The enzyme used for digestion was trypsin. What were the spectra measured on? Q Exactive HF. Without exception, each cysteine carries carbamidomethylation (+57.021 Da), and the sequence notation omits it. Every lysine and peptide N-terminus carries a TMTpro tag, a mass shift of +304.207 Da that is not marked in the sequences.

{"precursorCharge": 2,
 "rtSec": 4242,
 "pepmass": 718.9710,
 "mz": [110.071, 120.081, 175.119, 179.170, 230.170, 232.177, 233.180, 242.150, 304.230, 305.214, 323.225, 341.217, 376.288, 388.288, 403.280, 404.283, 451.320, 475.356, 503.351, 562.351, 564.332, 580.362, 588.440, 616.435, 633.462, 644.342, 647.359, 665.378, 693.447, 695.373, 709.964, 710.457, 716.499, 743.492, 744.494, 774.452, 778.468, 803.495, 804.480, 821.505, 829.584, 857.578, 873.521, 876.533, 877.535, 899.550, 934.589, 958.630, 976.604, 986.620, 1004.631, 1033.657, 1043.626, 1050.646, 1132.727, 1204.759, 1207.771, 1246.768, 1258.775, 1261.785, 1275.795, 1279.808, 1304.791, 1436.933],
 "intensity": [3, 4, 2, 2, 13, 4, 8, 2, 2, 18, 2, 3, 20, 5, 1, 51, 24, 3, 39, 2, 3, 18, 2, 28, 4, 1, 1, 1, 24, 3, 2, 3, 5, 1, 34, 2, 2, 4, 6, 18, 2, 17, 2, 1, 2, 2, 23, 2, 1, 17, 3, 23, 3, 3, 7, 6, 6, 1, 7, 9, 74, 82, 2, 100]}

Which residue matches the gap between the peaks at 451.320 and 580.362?
Between the peaks lies a gap of 129.042, matching glutamate (E), for which the residue mass is 129.043.

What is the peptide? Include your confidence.
#1 VVLQLEK 99%

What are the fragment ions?
int LQ = 242.150, whole tag = 305.214, int VLQ = 341.217, a1+ = 376.288, b1+ = 404.283, y1+ = 451.320, a2+ = 475.356, b2+ = 503.351, y2-H2O+ = 562.351, y2+ = 580.362, a3+ = 588.440, b3+ = 616.435, y3+ = 693.447, p-H2O++ = 709.964, p-NH3++ = 710.457, a4+ = 716.499, b4+ = 744.494, y4-H2O+ = 803.495, y4-NH3+ = 804.480, y4+ = 821.505, a5+ = 829.584, b5+ = 857.578, y5+ = 934.589, a6+ = 958.630, b6+ = 986.620, y6+ = 1033.657, p+ = 1436.933

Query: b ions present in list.
b1, b2, b3, b4, b5 and b6.

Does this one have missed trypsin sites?
Count: 0.